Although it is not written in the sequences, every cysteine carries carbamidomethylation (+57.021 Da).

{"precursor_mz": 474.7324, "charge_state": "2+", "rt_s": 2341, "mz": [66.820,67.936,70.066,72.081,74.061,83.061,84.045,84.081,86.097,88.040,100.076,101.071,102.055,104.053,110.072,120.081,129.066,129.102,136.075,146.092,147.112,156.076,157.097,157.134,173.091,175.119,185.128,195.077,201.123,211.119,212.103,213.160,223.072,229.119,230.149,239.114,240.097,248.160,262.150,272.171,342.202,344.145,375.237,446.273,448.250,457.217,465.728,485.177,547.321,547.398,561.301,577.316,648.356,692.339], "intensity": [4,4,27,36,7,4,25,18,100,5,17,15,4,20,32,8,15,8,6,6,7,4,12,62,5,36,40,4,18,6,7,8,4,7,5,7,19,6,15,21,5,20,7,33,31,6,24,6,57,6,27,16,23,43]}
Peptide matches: {"QQMDALSR": 0.99}
Modified residues: none
Calculated mass: 947.4495 Da
Explained intensity: 40%
Bonds covered: 6 of 7
Residues whose order the peaks leave open: none
Fragment ions:
* 84.045 = imm. Q-NH3
* 86.097 = imm. L/I
* 88.040 = imm. D
* 101.071 = a1
* 104.053 = imm. M
* 175.119 = y1
* 239.114 = b2-H2O
* 240.097 = b2-NH3
* 262.150 = y2
* 375.237 = y3
* 446.273 = y4
* 465.728 = precursor-H2O 2+
* 485.177 = b4-H2O
* 561.301 = y5
* 692.339 = y6

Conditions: Enzyme used for proteolysis: trypsin. Instrument | Q Exactive Plus.